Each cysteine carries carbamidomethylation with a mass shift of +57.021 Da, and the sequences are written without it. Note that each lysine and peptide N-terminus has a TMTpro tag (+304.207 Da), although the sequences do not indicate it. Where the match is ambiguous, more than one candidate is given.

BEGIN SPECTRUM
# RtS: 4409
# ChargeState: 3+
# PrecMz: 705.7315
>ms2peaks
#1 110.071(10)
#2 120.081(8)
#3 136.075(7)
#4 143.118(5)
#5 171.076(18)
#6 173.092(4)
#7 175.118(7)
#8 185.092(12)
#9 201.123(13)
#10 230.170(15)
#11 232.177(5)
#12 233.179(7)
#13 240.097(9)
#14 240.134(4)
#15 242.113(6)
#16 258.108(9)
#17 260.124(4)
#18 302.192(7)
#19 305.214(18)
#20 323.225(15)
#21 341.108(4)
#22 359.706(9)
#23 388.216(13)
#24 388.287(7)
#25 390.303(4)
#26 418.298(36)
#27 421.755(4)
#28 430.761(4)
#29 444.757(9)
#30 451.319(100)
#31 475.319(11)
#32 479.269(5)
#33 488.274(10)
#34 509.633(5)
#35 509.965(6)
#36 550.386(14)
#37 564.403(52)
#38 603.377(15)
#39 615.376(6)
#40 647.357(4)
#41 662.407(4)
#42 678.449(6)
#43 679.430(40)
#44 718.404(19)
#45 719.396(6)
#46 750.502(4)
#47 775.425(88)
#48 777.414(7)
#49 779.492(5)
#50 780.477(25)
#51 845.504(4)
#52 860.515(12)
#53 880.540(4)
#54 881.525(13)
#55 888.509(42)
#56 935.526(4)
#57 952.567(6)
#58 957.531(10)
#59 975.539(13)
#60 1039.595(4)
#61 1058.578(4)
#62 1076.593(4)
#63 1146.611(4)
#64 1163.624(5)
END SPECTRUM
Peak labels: {"y1": 451.32, "b5": 775.43, "y2": 564.40, "b6": 888.51, "y3": 679.43, "b1": 418.30, "y4": 780.48, "b4": 718.40, "cleaved tag": 305.21, "b3": 603.38, "int IS": 201.12, "y5": 881.53, "b7": 975.54, "a6": 860.52, "b2": 475.32, "b7-18": 957.53, "int TSA-18": 242.11, "y6": 952.57, "b9": 1163.62, "a1": 390.30, "int TSA": 260.12, "b8": 1076.59, "y7": 1039.60, "int AT": 173.09, "b8-18": 1058.58, "y3-17": 662.41}
Hits: {"IGQDGISTSATTN(deam)LK": "firm"}
Modified residues: deamidation on N13
Elemental formula: C78[13C]14H157N19[15N]4O32
Error: +0.5 ppm
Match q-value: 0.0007
Species: Homo sapiens
Residues the ladder does not order: none

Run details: Species sampled: Homo sapiens. The digestion used trypsin. Instrument: Orbitrap Exploris 480, HCD.